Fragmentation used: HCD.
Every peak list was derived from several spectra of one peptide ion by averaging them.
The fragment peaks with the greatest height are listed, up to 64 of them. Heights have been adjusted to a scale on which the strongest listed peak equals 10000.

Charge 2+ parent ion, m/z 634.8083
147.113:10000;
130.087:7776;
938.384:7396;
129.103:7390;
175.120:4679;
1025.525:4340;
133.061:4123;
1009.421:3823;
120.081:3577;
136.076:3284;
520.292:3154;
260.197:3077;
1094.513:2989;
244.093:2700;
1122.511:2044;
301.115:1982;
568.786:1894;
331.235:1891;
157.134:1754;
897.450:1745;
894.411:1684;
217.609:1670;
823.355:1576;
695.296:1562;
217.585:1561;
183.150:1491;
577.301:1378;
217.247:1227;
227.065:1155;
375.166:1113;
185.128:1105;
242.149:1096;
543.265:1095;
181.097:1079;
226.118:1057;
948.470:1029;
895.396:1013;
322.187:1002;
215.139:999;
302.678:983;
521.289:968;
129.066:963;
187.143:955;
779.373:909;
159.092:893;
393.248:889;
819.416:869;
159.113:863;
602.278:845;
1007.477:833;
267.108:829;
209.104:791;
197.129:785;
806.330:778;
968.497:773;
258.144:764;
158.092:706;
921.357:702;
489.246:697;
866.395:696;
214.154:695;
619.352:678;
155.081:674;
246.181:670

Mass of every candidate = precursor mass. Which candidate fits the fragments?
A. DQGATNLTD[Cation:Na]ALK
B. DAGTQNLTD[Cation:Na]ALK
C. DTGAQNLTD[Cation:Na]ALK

Answer: A

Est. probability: 0.99
Peak annotations:
- 147.113: y1
- 260.197: y2
- 331.235: y3
- 968.497: y9
- 1025.525: y10
- 577.301: y11++
- 244.093: b2
- 301.115: b3
- 938.384: b9
- 1009.421: b10
- 1122.511: b11
- 129.103: y1-H2O
- 130.087: y1-NH3
- 568.786: y11-NH3++
- 227.065: b2-NH3
- 921.357: b9-NH3
- 1094.513: a11
- 129.066: int. GA
- 157.134: int. AL-CO
- 185.128: int. AL
- 187.143: int. LT-CO
- 197.129: int. LT-H2O
- 215.139: int. LT